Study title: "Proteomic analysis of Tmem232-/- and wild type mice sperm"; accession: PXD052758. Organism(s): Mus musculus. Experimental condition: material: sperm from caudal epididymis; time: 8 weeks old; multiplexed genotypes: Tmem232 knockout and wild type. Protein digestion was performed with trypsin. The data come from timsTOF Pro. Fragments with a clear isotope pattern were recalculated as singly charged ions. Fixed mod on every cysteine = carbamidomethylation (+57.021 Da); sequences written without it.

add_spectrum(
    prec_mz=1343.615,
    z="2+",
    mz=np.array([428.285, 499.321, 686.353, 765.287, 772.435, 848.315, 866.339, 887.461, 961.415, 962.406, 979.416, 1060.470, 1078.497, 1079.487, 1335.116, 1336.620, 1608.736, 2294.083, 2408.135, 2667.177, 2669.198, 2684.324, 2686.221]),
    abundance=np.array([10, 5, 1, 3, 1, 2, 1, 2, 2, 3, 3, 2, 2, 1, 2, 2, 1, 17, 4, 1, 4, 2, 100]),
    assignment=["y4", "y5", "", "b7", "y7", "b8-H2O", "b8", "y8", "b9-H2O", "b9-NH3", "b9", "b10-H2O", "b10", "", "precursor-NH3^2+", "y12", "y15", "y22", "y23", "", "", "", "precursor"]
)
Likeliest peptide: DYNPGSMTIVSNASCTTN[+0.9840]CLAPLAK
Conf.: 90%
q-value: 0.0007; Precursor neutral mass: 2685.215 Da; Residues the ladder does not order: D1-Y2, P4-M7, S11-A13, S14-T17, C19-L20, P22-K25